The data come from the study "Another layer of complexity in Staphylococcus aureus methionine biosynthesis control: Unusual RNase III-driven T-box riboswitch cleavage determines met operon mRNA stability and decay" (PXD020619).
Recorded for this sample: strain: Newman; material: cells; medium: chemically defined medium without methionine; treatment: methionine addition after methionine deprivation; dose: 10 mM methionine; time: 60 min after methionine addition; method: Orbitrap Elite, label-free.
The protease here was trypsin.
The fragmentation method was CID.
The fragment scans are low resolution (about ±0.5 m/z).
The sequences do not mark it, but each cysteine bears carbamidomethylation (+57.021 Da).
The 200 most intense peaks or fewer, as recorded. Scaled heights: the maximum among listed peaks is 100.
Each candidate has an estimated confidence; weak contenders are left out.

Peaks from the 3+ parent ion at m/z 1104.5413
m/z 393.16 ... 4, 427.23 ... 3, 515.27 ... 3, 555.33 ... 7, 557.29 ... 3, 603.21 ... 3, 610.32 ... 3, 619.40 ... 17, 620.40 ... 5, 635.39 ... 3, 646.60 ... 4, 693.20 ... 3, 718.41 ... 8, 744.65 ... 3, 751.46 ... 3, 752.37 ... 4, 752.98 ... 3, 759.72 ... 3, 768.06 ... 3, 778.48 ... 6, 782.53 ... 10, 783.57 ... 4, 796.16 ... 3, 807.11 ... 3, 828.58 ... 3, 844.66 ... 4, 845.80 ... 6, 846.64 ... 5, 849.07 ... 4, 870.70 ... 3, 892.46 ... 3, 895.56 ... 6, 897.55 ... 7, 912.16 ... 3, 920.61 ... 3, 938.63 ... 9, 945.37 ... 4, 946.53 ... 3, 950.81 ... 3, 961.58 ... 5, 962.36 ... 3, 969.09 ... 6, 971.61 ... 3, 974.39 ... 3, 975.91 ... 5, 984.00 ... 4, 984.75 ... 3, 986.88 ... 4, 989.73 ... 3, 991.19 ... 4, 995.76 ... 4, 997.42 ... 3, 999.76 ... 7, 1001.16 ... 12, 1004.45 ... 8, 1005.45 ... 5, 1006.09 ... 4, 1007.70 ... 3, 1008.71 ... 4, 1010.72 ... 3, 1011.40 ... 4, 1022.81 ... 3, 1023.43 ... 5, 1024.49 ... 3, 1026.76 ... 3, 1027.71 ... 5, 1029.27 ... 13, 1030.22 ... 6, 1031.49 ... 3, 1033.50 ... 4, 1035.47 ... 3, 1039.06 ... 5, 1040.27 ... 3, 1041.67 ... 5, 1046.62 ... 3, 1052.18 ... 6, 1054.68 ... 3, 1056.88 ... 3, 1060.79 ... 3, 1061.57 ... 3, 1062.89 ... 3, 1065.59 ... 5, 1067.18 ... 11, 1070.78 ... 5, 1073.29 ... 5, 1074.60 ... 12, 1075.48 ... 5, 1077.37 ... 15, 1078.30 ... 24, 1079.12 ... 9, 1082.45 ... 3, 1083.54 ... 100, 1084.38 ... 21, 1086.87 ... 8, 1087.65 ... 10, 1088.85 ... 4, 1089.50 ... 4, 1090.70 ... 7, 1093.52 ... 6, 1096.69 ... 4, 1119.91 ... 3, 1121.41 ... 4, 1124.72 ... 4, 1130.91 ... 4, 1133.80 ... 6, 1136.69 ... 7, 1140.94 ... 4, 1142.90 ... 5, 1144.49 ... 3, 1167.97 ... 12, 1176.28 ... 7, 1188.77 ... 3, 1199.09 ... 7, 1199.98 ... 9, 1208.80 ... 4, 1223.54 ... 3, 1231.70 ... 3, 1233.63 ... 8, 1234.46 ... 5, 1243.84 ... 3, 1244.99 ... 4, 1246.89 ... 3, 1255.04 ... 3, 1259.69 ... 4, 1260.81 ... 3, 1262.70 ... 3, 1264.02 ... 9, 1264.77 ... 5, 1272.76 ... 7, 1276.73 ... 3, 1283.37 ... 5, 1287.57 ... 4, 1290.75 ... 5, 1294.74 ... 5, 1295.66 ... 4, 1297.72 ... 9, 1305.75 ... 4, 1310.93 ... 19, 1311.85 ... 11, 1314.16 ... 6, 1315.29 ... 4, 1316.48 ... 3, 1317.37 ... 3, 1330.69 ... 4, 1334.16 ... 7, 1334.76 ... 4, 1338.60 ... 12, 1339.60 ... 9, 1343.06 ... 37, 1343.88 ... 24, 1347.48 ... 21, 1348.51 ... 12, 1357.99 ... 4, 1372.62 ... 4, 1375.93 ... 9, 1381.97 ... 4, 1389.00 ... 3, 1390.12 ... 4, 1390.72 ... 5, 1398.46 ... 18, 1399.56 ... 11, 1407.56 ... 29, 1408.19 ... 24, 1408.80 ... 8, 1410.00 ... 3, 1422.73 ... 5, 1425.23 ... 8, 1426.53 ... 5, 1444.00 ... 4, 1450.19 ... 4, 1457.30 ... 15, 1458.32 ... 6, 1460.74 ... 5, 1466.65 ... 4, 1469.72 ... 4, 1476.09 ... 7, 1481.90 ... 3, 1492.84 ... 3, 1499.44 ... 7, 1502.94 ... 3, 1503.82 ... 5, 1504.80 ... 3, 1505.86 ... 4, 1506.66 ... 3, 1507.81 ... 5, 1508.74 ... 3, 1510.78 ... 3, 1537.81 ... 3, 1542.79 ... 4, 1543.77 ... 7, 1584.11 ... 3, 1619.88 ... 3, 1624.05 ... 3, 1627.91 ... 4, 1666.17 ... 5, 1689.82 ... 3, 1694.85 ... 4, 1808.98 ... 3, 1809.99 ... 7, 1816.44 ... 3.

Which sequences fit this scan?
LNATVEGTELEHQSLADMIANLDKVPEAM(ox)R (highly likely, 90%)

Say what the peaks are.
393.16 = y3 +AM(ox)R | 619.40 = y5 +PE | 718.41 = y6 +V | 1074.60 = y9 +LDK | 1259.69 = y11 +AN | 1503.82 = y13 +MI | 1689.82 = y15 +AD | 1078.30 = y19 2+ | 1264.02 = y22 2+ +ELE | 1343.06 = y24 2+ +GT | 1407.56 = y25 2+ +E | 938.63 = y25 3+ | 1029.27 = y28 3+ +ATV | 1067.18 = y29 3+ +N | 1422.73 = b13 | 1297.72 = b24 2+ | 1347.48 = b25 2+ +V | 1398.46 = y25-H2O 2+ | 1338.60 = b25-H2O 2+ or b25-NH3 2+ | 620.40 = y5 isotope | 1075.48 = y9 isotope | 1260.81 = y11 isotope | 1504.80 = y13 isotope

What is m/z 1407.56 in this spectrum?
m/z 1407.56 is labelled y25 2+, which refers to the last 25 residues (EGTELEHQSLADMIANLDKVPEAMR), charge 2+.

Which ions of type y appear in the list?
y3, y5, y6, y9, y11, y13, y15, y19, y22, y24, y25, y28 and y29.

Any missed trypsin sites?
Missed sites: 1, after K24.